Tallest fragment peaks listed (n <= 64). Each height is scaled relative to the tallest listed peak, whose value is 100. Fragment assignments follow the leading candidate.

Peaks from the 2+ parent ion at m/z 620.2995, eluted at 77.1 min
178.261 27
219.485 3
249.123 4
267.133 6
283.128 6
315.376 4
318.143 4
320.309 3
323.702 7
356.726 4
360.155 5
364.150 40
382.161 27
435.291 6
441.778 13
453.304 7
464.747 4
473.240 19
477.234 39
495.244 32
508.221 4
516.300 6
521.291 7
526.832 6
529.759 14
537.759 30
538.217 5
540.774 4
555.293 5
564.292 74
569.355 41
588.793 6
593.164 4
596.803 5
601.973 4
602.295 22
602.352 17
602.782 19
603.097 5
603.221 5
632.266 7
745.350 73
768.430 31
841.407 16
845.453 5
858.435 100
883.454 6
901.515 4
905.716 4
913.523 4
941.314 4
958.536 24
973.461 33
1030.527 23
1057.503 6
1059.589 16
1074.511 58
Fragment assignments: y2 267.13 | y3 382.16 | y4 495.24 | b5 632.27 | b6 745.35 | b7 858.44 | b8 973.46 | b9 1074.51 | y2-H2O 249.12 | y3-H2O 364.15 | y4-H2O 477.23 | b7-NH3 841.41
Peptide matches:
1) YPQENIIDTF: confident
Modifications: none
Chemical formula: C57H82N12O19
Error: +2.0 ppm
Explained intensity: 45%
Bond coverage: 5 of 9
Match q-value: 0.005
Protein match: Glycylpeptide N-tetradecanoyltransferase 1 (NMT1, P30419)
Residues: 376-385
Organism: Homo sapiens
Order not shown by the fragments: Y1-N5
Apparently also in the isolation window: IPFDPKFITY (2+, m/z 620.83): y2 283.13 | b4 473.24 | y6 768.43 | b7 845.45 | y7 883.45 | b8 958.54 | y8 1030.53 | b9 1059.59

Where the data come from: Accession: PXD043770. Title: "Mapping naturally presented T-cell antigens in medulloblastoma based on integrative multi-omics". Species: Homo sapiens. Experimental condition: material: brain tumor tissue; clinical group: medulloblastoma; extract: HLA class I immunoprecipitation (W6/32). Protease: none. Mass spectrometer Orbitrap Fusion Lumos, fragmentation CID.